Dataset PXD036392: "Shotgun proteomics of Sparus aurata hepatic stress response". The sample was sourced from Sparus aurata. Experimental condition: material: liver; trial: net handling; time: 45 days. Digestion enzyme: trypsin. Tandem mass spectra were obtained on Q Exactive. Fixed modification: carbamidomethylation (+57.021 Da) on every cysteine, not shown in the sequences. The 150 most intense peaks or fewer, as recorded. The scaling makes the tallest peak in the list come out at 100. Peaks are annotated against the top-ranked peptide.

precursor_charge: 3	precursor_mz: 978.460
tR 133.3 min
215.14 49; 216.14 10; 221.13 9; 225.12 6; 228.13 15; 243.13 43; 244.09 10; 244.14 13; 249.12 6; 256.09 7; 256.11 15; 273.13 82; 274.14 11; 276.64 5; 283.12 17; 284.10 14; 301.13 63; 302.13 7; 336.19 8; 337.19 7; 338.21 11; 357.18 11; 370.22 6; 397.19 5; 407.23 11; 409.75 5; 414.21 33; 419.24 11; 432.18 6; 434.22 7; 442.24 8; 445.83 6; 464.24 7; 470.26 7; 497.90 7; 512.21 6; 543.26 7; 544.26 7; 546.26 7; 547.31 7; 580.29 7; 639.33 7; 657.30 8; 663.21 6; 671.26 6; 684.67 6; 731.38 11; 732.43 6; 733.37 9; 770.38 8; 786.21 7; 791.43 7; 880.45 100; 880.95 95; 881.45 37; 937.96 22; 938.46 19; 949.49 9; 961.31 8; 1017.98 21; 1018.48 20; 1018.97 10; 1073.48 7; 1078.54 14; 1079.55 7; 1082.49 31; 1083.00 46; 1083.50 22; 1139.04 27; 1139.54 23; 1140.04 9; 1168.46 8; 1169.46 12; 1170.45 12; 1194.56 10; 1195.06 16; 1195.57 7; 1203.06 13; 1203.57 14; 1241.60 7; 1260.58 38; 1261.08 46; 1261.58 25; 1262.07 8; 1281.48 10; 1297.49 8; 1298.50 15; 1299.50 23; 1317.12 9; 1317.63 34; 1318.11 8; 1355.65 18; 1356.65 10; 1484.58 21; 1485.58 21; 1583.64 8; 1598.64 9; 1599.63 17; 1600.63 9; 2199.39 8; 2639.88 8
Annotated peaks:
ion	m/z
y3	419.24
y9^2	580.29
y15^2	880.45
y16^2	937.96
y17^2	1017.98
y18^2	1082.49
y19^2	1139.04
y20^2	1203.06
y21^2	1260.58
y22^2	1317.12
b2	301.13
b3	414.21
b5	657.30
b6	770.38
y18-H2O^2	1073.48
y20-NH3^2	1194.56
b2-H2O	283.12
b2-NH3	284.10
b3-NH3	397.19
b4-NH3	512.21
a2	273.13
int(TL)	215.14
int(IE-H2O)	225.12
int(IE)	243.13
int(DQ)	244.09
int(IDQ)	357.18
int(IDQI)	470.26
int(WIDQ)	543.26
int(TL)+i	216.14
int(IE)+i	244.14
a2+i	274.14
b2+i	302.13
y15^2+i	880.95
y15^2+2i	881.45
y16^2+i	938.46
y17^2+i	1018.48
y17^2+2i	1018.97
y18^2+i	1083.00
y18^2+2i	1083.50
y19^2+i	1139.54
y19^2+2i	1140.04
y20-NH3^2+i	1195.06
y20-NH3^2+2i	1195.57
y20^2+i	1203.57
y21^2+i	1261.08
y21^2+2i	1261.58
Matches: {"NWIDQIECN(deam)GLESTLAQCPQRPFR": 0.90}
Calculated mass: 2932.3596 Da; Share of listed intensity explained: 67%; Bond coverage: 10 of 23; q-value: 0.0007; Protein's organism: Sparus aurata; Measured neutral mass: 2932.358 Da